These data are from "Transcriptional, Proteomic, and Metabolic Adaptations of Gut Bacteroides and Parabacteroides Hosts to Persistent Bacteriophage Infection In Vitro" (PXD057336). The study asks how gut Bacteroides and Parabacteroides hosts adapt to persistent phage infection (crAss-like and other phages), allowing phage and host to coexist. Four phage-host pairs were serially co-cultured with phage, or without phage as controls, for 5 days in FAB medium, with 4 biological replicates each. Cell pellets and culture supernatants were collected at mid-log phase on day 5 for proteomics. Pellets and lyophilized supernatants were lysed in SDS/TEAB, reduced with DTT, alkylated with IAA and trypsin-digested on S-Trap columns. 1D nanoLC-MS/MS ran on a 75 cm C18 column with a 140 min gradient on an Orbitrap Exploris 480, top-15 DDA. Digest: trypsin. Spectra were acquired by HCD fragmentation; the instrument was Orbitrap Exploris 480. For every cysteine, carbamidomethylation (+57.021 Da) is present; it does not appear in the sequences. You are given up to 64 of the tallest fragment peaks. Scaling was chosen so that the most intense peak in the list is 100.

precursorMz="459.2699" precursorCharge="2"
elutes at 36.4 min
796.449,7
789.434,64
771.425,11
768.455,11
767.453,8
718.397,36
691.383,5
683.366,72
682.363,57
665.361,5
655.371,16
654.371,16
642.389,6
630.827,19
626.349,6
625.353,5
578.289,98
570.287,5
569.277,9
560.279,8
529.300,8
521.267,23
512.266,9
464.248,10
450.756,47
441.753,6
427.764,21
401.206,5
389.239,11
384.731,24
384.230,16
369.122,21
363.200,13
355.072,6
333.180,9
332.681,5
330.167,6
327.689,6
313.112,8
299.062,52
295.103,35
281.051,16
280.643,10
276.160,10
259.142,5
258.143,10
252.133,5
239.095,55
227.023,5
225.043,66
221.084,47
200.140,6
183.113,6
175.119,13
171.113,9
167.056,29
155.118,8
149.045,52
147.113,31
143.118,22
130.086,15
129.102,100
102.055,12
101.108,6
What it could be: {"KASLEIEK": "medium, 75%", "KASLELEK": "very low, 25%"}
Measured neutral mass: 916.525 Da
Marked peaks (top candidate):
y1 147.11
y3 389.24
y6 718.40
y7 789.43
b2 200.14
b5 529.30
b6 642.39
b7 771.43
y1-H2O 129.10
y1-NH3 130.09
y2-H2O 258.14
b2-NH3 183.11
b5-NH3 512.27
b6-NH3 625.35
a1 101.11
precursor-NH3(2+) 450.76
internal SLE 330.17
internal ASLE 401.21
immonium E 102.06
Further peaks fit a co-eluting peptide: IGRGPGSGLGGTSTR, 3+, precursor 458.25. Ions: b2 171.11, y1 175.12, y3 363.20, y4 464.25, y5 521.27, y6 578.29, b8 682.36